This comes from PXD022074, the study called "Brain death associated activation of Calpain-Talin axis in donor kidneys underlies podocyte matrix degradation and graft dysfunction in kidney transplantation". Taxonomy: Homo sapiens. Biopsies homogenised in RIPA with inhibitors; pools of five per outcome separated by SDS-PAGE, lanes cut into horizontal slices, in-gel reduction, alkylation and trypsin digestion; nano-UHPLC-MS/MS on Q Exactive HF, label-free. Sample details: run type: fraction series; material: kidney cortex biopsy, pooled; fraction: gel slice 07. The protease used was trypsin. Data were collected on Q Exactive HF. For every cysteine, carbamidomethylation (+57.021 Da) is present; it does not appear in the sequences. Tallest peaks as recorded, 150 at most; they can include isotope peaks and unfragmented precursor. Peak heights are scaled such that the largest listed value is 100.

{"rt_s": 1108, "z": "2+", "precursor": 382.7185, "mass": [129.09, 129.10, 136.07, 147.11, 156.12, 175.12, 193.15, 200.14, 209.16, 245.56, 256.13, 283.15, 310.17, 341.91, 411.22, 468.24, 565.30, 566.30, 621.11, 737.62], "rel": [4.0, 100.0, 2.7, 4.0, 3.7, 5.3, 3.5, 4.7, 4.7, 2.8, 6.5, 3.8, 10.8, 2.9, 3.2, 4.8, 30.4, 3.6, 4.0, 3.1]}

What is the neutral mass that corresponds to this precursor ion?
Result 763.422 Da; calc: (m/z − 1.00728) × 2.

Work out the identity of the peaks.
147.11 (y1); 310.17 (y2); 411.22 (y3); 468.24 (y4); 565.30 (y5); 283.15 (y5²⁺); 200.14 (b2); 129.10 (y1-H2O); 256.13 (int(PGT)); 136.07 (imm Y); 566.30 (y5+i)

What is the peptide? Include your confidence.
#1 AKPGTYK, probability 99%

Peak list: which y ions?
y1, y2, y3, y4 and y5.

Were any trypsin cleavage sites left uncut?
Count: 0.

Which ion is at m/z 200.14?
m/z 200.14 is assigned as b2, that is, the first 2 residues (AK), charge 1+.